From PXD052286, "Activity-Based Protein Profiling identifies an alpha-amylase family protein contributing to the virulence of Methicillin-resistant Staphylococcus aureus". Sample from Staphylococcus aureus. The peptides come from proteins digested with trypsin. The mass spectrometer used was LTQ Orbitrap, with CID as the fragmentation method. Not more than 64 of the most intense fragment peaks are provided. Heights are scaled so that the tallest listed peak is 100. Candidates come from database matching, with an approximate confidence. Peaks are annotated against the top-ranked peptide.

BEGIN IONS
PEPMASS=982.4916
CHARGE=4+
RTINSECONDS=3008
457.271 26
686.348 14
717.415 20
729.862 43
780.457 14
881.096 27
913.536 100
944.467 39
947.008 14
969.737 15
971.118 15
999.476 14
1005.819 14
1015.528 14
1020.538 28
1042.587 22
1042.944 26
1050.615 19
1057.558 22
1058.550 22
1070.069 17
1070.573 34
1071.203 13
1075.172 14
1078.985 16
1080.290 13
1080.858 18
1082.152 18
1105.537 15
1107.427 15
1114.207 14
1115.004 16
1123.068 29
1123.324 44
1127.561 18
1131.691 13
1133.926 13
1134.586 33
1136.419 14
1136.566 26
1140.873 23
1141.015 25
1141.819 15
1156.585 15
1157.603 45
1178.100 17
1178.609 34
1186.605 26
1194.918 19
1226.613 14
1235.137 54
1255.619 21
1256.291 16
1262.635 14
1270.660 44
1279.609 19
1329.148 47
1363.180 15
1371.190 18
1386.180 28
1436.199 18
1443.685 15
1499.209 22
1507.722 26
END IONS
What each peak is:
| m/z | ion |
|---|---|
| 717.415 | y6 |
| 913.536 | y8 +PV |
| 457.271 | y8(2+) |
| 1042.587 | y9 +E |
| 1157.603 | y10 +D |
| 947.008 | y17(2+) |
| 1020.538 | y18(2+) +F |
| 1070.069 | y19(2+) +V |
| 1134.586 | y20(2+) +E |
| 1178.100 | y21(2+) +S |
| 1235.137 | y22(2+) +N |
| 1270.660 | y23(2+) +A |
| 1371.190 | y25(2+) +SN |
| 944.467 | b8 |
| 1057.558 | b9 +L |
| 1186.605 | b10 +E |
| 729.862 | b13(2+) +SNA |
| 1279.609 | b23(2+) |
| 1329.148 | b24(2+) +V |
| 1507.722 | b27(2+) +IDE |
| 1226.613 | y22-NH3(2+) |
| 1255.619 | b11-H2O |
| 1499.209 | b27-NH3(2+) |
| 1070.573 | y19(2+) iso1 |
| 1178.609 | y21(2+) iso1 |
Top candidate: KIDEIMDVLESNANSEVFELHGSVIDEPVEIQSIK
Certainty: 90%
Also possible: n/a
Modified residues: none | Chemical formula: C171H276N42O61S | Monoisotopic mass: 3925.9507 Da | Intensity explained: 53% | Bonds covered: 16 of 34 | Species: Staphylococcus aureus | Precursor neutral mass: 3925.937 Da | Order not shown by the fragments: K1-V8, S11-N12, E19-S23, P28-V29, E30-K35